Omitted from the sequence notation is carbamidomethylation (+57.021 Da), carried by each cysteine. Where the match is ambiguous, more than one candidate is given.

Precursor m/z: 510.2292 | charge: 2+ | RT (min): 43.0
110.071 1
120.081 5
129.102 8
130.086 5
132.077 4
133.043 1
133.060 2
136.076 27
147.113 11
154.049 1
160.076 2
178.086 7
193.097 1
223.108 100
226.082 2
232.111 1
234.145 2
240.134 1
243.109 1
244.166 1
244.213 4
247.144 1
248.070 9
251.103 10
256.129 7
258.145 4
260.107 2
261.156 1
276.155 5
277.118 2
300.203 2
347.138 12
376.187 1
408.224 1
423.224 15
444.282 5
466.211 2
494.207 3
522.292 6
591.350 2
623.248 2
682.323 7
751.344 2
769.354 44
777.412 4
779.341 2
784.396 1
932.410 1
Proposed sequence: SYSCVFEK [0.99]
Modified residues: only the fixed ones; Error: +0.8 ppm; Cleavages seen: 7 of 7; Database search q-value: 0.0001; Order not shown by the fragments: none
Explained peaks: 223.108 a2+; 769.354 y6+; 136.076 immonium Y; 423.224 y3+; 347.138 internal-SCV; 147.113 y1+; 251.103 b2+; 248.070 internal-SC; 129.102 y1-H2O+; 682.323 y5+; 522.292 y4+; 120.081 immonium F; 276.155 y2+; 130.086 y1-NH3+; 258.145 y2-H2O+; 494.207 internal-SCVF; 277.118 internal-FE; 260.107 internal-CV; 751.344 y6-H2O+; 247.144 internal-VF; 932.410 y7+; 232.111 internal-CV-CO; 133.043 immonium C(cam); 376.187 internal-VFE

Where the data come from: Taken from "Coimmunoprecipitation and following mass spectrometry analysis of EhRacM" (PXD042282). The sample material stems from Entamoeba histolytica HM-1:IMSS. The sample: strain: HM-1:IMSS; material: trophozoites; genotype: HA-EhRacM overexpression; treatment: DSP crosslinking; medium: BIS medium; extract: anti-HA co-immunoprecipitation eluate. The peptides come from proteins digested with trypsin. Acquisition was done on Orbitrap Fusion Lumos.